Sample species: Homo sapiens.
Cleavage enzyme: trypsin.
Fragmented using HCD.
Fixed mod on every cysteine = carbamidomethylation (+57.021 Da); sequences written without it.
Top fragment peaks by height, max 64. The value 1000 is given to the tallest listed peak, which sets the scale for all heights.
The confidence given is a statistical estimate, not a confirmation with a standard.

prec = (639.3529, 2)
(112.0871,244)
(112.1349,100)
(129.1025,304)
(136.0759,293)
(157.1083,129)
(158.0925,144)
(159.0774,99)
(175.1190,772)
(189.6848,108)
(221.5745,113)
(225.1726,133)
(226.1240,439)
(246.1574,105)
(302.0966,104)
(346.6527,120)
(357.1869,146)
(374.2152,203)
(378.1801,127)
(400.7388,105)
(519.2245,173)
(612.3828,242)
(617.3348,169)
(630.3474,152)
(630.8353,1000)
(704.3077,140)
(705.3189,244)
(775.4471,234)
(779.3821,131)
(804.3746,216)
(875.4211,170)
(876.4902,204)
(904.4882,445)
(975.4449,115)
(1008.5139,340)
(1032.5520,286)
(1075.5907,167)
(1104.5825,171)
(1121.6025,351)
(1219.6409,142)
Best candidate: RLTQLYEQAR
Est. probability: 99%
Other candidates: none
Modifications: none
Chemical formula: C55H92N18O17
Calculated mass: 1276.6888 Da
Bonds covered: 7 of 9
Source protein: Fermitin family homolog 3 (FERMT3, Q86UX7)
Location: 267-276
Order not fixed by the main ion series: T3-L5
Matched peaks:
immonium R-NH3: 112.0871
immonium Y: 136.0759
y1-H2O: 157.1083
y1-NH3: 158.0925
y1: 175.1190
y2: 246.1574
y3-NH3: 357.1869
y3: 374.2152
b5: 612.3828
prec-H2O 2+: 630.3474
prec-NH3 2+: 630.8353
b6: 775.4471
a7: 876.4902
b7: 904.4882
y8: 1008.5139
b8: 1032.5520
y9: 1121.6025